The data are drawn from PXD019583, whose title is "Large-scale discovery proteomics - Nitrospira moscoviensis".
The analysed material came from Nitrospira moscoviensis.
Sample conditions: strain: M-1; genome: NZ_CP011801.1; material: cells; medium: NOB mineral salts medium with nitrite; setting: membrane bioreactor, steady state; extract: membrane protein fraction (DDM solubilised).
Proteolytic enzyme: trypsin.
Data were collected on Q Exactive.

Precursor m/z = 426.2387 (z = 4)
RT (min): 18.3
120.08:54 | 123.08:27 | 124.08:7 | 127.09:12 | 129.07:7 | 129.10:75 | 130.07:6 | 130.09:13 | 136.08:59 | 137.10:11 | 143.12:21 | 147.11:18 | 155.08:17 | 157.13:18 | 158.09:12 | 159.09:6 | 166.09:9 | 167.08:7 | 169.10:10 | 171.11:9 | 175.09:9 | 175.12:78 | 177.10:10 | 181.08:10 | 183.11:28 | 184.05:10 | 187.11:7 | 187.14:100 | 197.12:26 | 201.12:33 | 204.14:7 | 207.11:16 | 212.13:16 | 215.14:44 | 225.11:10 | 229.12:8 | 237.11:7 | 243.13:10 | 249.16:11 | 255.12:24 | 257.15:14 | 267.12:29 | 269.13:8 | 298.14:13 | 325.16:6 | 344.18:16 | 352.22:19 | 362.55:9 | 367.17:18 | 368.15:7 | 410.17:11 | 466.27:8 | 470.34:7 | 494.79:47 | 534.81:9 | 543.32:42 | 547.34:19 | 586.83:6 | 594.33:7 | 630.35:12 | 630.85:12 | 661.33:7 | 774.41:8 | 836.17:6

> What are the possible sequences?
TLEVSSPGLDRPFKR (very strong)

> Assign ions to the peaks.
120.08  Imm-F
127.09  PG-CO internal
143.12  GL-CO internal
155.08  PG internal
158.09  y1-NH3
169.10  VS-H2O internal
171.11  GL internal
175.12  y1
187.11  VS internal
187.14  a2
201.12  EV-CO internal
215.14  b2
229.12  EV internal
243.13  LE internal
344.18  b3
352.22  y5^2+
362.55  y9^3+
466.27  y7^2+
494.79  y8^2+
534.81  y9-NH3^2+
543.32  y9^2+
547.34  y4
586.83  y10^2+
630.35  y11^2+
630.85  y11^2+ isotope

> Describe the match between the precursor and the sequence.
The mass error is +2.8 ppm, as the calculated m/z is 426.2375.

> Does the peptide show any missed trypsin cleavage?
The missed-cleavage count is 1, with no cut after K14.

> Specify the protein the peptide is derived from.
Ribosome maturation factor RimP (yhbC, A0A0K2GJ05), residues 81 to 95.